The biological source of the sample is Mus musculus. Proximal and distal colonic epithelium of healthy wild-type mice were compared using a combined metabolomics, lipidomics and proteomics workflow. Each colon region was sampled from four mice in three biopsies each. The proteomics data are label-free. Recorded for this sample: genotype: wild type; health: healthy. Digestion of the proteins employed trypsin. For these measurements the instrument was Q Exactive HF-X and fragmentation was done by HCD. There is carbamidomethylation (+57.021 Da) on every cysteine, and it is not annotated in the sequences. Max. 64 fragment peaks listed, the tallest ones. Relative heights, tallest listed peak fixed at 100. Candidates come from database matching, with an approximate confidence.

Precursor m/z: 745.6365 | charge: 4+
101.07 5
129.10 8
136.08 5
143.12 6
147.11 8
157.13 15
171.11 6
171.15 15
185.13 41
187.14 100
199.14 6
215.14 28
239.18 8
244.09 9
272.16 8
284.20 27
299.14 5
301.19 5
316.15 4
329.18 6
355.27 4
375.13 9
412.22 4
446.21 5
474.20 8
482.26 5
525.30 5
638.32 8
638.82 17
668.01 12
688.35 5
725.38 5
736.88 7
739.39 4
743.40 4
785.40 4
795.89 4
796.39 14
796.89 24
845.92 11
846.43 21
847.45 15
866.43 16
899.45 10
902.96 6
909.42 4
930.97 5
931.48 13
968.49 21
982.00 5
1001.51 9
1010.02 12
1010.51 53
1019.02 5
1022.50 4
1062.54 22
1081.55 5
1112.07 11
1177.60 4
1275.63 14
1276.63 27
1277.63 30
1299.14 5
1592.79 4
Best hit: LAVVN(+0.98)GAMVSTPHYSSGLLIEKNDAYTK (confidence 80%)
Measured neutral mass: 2978.517 Da
Annotated peaks:
101.07 5 ?
129.10 8 y1-H2O
136.08 5 immonium Y
143.12 6 ?
147.11 8 y1
157.13 15 a2
171.11 6 ?
171.15 15 ?
185.13 41 b2
187.14 100 ?
199.14 6 ?
215.14 28 ?
239.18 8 ?
244.09 9 int(N(+0.98)GA)
272.16 8 ?
284.20 27 b3
299.14 5 ?
301.19 5 ?
316.15 4 ?
329.18 6 ?
355.27 4 ?
375.13 9 int(N(+0.98)GAM)
412.22 4 ?
446.21 5 ?
474.20 8 ?
482.26 5 y4
525.30 5 ?
638.32 8 ?
638.82 17 ?
668.01 12 ?
688.35 5 ?
725.38 5 ?
736.88 7 ?
739.39 4 b8-H2O
743.40 4 ?
785.40 4 y21+++
795.89 4 ?
796.39 14 ?
796.89 24 ?
845.92 11 ?
846.43 21 ?
847.45 15 ?
866.43 16 y24+++
899.45 10 y25+++
902.96 6 ?
909.42 4 ?
930.97 5 ?
931.48 13 ?
968.49 21 y17++
982.00 5 ?
1001.51 9 ?
1010.02 12 y18-H2O++
1010.51 53 y18-NH3++
1019.02 5 y18++
1022.50 4 ?
1062.54 22 y19++
1081.55 5 y9
1112.07 11 y20++
1177.60 4 y21++
1275.63 14 ?
1276.63 27 b25-NH3++
1277.63 30 ?
1299.14 5 y24++
1592.79 4 ?